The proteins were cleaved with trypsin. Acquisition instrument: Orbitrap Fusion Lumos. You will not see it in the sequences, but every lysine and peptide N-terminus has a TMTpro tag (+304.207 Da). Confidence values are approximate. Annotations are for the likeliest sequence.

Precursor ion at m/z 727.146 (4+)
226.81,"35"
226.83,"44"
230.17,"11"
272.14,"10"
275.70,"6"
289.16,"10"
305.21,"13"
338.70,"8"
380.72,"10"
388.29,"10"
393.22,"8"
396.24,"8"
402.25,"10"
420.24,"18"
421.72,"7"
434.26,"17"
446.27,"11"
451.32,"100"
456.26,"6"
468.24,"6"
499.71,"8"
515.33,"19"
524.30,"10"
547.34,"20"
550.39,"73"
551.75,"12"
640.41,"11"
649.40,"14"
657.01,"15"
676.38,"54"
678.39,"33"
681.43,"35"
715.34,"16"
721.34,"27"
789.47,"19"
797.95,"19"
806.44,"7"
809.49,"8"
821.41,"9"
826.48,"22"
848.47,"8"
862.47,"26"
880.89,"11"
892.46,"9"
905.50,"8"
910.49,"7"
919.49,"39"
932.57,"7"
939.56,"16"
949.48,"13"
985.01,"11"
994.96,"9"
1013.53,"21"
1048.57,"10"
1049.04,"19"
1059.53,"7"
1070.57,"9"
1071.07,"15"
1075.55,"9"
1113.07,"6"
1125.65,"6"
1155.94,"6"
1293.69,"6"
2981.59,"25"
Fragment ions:
- 451.32: y1+ +K
- 550.39: y2+ +V
- 275.70: y2++
- 681.43: y3+ +M
- 809.49: y4+ +Q
- 434.26: b1+ +E
- 547.34: b2+ +I
- 676.38: b3+ +E
- 789.47: b4+ +L
- 797.95: b8++
- 862.47: b9++ +E
- 919.49: b10++ +N
- 985.01: b11++ +M
- 1013.53: b12++ +G
- 1049.04: b13++ +A
- 1113.07: b14++ +Q
- 910.49: b10-H2O++
- 806.44: internal EN(-17.03)KF
- 305.21: whole tag
Leading candidate: EIELEN(-17.03)KFENMGAQMVK, probability 70%; or none of these, probability 30%
Precursor neutral mass: 2904.555 Da